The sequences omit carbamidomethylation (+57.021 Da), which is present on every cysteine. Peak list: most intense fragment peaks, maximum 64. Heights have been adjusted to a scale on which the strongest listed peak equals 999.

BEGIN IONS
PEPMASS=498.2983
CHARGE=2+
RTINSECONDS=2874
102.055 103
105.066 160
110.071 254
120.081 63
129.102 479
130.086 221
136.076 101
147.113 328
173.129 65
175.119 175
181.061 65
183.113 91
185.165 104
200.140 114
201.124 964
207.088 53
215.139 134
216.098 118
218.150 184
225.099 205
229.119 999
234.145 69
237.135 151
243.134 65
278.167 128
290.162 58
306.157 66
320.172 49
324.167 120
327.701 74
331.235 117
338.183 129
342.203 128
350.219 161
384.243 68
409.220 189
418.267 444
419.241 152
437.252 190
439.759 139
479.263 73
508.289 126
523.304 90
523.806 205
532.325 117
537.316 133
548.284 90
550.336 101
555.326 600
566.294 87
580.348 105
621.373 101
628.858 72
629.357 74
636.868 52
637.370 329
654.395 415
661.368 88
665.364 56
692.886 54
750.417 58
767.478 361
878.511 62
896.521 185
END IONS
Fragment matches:
ion	m/z
y1 +K	147.113
y2 +A	218.150
y3 +L	331.235
y4 +S	418.267
y5 +H	555.326
y5^2+	278.167
y6 +V	654.395
y6^2+	327.701
y7 +I	767.478
y7^2+	384.243
y8 +E	896.521
b2 +VE	229.119
b3 +I	342.203
b6 +VHS	665.364
y1-H2O	129.102
y1-NH3	130.086
y2-H2O	200.140
y5-H2O	537.316
y6-NH3	637.370
y8-H2O	878.511
y8-H2O^2+	439.759
a2	201.124
HS-H2O internal	207.088
EI-CO internal	215.139
HS internal	225.099
VH internal	237.135
EI internal	243.134
VHS-H2O internal	306.157
HSL-H2O internal	320.172
VHS internal	324.167
HSL internal	338.183
IVH internal	350.219
HSLA internal	409.220
IVHS internal	437.252
EIVH internal	479.263
imm(E)	102.055
imm(H)	110.071
Ranked matches:
#1 VEIVHSLAK | 0.99
Modified residues: none
Molecular formula: C45H78N12O13
Monoisotopic mass: 994.5811 Da
Mass error: +0.9 ppm
Bond coverage: 8 of 8
Neutral mass: 994.582 Da
Order not shown by the fragments: none

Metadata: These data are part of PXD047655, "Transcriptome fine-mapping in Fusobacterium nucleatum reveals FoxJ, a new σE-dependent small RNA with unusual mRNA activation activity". The sample comes from Fusobacterium nucleatum subsp. nucleatum ATCC 23726. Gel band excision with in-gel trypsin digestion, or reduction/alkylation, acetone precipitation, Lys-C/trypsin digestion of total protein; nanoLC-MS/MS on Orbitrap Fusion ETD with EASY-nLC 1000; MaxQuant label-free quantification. Conditions of this sample: strain: ATCC 23726; material: cells; genome: NZ_CP028109.1. Cleavage enzyme: trypsin. The measurements used Orbitrap Fusion as the mass spectrometer and HCD for fragmentation.